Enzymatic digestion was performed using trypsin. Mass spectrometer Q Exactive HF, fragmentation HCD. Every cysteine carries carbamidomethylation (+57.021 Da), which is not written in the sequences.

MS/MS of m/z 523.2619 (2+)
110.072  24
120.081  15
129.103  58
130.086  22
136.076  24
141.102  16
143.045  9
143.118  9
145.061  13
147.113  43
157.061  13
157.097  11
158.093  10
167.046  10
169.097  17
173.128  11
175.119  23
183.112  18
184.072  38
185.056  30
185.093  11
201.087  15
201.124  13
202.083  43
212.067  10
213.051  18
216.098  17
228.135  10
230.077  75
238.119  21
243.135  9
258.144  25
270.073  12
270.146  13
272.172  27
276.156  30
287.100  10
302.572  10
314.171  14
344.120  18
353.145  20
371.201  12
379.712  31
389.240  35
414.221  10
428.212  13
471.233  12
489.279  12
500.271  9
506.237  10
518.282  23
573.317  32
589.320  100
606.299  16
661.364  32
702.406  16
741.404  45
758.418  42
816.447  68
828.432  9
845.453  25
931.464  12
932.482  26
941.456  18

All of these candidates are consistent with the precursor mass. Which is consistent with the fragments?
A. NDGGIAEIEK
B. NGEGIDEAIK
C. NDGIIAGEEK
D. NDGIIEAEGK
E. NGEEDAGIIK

Answer: A, NDGGIAEIEK. Series b and y, matched ions: 10 for A, 2 for B, 6 for C, 5 for D and 2 for E.

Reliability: firm, 99%
Peak identities: {"129.103": "y1-H2O", "130.086": "y1-NH3", "147.113": "y1", "201.087": "internal AE", "202.083": "a2", "212.067": "b2-H2O", "213.051": "b2-NH3", "228.135": "internal GGI", "230.077": "b2", "243.135": "internal EI", "258.144": "y2-H2O", "270.073": "b3-NH3", "276.156": "y2", "287.100": "b3", "314.171": "internal IAE", "344.120": "b4", "389.240": "y3", "500.271": "y4-H2O", "518.282": "y4", "589.320": "y5", "702.406": "y6", "816.447": "y8"}